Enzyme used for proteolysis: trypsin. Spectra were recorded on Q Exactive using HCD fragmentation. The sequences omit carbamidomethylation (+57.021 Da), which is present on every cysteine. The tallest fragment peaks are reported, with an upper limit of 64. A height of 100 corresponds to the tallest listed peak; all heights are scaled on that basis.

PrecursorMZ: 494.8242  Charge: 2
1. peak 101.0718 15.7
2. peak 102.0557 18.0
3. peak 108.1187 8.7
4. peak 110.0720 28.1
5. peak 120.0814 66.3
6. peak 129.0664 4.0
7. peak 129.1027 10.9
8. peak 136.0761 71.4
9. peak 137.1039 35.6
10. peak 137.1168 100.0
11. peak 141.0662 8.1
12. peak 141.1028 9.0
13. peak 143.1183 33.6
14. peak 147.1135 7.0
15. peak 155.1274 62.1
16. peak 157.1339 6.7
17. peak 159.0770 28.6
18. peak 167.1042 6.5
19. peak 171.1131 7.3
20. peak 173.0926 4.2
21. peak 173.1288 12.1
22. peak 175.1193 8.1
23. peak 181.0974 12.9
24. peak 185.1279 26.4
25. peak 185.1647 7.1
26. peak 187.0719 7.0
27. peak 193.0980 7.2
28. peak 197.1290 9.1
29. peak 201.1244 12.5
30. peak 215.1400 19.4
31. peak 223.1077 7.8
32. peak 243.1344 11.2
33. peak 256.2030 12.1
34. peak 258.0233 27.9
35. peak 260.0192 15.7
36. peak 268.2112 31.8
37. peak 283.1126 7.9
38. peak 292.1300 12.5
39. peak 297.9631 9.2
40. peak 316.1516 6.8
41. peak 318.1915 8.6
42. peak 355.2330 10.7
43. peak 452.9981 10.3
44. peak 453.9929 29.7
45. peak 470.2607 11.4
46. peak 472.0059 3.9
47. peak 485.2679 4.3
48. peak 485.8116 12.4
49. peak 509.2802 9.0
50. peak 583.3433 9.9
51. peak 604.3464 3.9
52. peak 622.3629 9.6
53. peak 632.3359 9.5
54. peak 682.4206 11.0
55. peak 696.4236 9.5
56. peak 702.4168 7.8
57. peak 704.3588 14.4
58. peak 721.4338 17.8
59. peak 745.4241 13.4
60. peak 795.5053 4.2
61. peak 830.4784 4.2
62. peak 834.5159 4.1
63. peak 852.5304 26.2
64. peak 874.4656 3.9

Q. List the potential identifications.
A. K(+8)GISDLVLK(+8), probability 99%

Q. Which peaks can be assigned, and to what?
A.
  137.1168 y1-H2O
  155.1274 y1
  268.2112 y2
  852.5304 y8
  721.4338 b7
  485.8116 p-H2O²⁺
  682.4206 y6
  622.3629 b6
  509.2802 b5
  795.5053 y7
  834.5159 b8
  604.3464 b6-H2O

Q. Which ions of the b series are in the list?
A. b5, b6, b7 and b8.

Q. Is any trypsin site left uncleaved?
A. No.